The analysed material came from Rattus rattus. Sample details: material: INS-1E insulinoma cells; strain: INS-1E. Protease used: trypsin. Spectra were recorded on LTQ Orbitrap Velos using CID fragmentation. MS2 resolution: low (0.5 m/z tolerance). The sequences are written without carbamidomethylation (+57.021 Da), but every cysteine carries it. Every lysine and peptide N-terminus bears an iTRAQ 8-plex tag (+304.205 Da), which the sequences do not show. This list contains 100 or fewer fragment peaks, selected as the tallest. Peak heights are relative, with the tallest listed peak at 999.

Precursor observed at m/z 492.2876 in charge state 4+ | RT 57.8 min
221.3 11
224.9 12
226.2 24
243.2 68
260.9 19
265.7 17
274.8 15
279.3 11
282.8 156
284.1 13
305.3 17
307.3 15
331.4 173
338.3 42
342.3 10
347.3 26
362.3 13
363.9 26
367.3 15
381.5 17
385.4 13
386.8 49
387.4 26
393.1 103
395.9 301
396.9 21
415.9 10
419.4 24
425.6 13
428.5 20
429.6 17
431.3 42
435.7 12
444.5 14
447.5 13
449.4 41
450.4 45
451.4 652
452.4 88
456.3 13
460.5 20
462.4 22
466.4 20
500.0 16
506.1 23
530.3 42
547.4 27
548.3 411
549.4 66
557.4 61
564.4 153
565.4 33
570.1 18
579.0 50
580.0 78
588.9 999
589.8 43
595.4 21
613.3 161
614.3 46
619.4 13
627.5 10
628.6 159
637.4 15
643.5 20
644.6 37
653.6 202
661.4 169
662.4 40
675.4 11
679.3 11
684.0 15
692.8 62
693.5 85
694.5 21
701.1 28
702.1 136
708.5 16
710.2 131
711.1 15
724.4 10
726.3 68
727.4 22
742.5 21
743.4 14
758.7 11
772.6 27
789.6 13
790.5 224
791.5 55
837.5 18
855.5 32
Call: GSVLEPEGTVEIK, probability 99%
Elemental formula: C73[13C]14H148N20[15N]2O28
Calculated monoisotopic mass: 1965.1244 Da
Error: -1.6 ppm
Matched intensity: 70%
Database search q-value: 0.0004
Stretches of unproven order: G1-S2, P6-V10
Matched peaks: y1 +K (451.4) | y2 +I (564.4) | y2++ (282.8) | y3 +E (693.5) | y8++ (588.9) | y9++ +E (653.6) | y10++ +L (710.2) | b2 +GS (449.4) | b3 +V (548.3) | b4 +L (661.4) | b4++ (331.4) | b5 +E (790.5) | b5++ (395.9) | b11++ (702.1) | y2-NH3 (547.4) | b3-H2O (530.3) | b10-H2O++ (628.6) | y1 isotope (452.4) | b3 isotope (549.4) | y2 isotope (565.4) | b4 isotope (662.4) | y3 isotope (694.5) | b5 isotope (791.5)